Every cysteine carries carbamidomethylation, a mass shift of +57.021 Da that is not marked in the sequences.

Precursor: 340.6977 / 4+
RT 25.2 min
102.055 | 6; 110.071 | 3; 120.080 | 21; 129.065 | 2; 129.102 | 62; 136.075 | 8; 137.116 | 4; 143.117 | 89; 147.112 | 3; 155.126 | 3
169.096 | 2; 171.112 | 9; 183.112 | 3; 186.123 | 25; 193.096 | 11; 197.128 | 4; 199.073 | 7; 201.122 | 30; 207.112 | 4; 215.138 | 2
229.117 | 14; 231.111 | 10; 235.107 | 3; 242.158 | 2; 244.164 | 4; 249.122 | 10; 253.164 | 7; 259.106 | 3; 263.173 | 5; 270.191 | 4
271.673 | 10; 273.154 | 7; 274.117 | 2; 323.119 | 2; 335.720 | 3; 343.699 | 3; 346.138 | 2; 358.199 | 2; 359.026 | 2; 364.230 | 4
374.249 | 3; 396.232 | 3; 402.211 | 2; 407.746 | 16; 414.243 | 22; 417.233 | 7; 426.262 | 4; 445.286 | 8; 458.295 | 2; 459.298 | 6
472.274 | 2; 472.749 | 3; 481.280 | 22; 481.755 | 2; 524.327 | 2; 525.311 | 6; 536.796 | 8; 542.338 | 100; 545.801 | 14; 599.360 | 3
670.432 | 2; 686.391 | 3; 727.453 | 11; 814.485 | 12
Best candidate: GIVEFSGKPAARK (99%)
Mods: none
Formula: C61H102N18O17
Theoretical neutral mass: 1358.7670 Da
Error: -3.9 ppm
Share of listed intensity explained: 76%
Taxon: Homo sapiens
Stretches of unproven order: G1-I2, A11-R12
Matched peaks: y1 +K at 147.11 | y3 +AR at 374.25 | y4 +A at 445.29 | y5 +P at 542.34 | y5^2 at 271.67 | y6 +K at 670.43 | y6^2 at 335.72 | y7 +G at 727.45 | y7^2 at 364.23 | y8 +S at 814.49 | y8^2 at 407.75 | y9^2 +F at 481.28 | y10^2 +E at 545.80 | b2 +GI at 171.11 | y1-H2O at 129.10 | y5-NH3 at 525.31 | y9-H2O^2 at 472.27 | y10-H2O^2 at 536.80 | a2 at 143.12 | PA internal at 169.10 | GK internal at 186.12 | VE-CO internal at 201.12 | FS-CO internal at 207.11 | VE internal at 229.12 | FS internal at 235.11 | SGK internal at 273.15 | PAAR internal at 396.23 | imm. E at 102.06 | imm. F at 120.08

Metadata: The sample material stems from Homo sapiens. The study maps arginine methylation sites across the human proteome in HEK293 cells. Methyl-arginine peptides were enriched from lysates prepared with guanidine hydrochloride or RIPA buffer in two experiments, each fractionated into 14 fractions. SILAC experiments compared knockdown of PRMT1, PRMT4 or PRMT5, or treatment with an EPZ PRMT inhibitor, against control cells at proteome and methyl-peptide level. Sample details: strain: HEK293; material: cells; method: SILAC labelling; fraction: 09. The digesting enzyme was trypsin. The fragments were produced by HCD.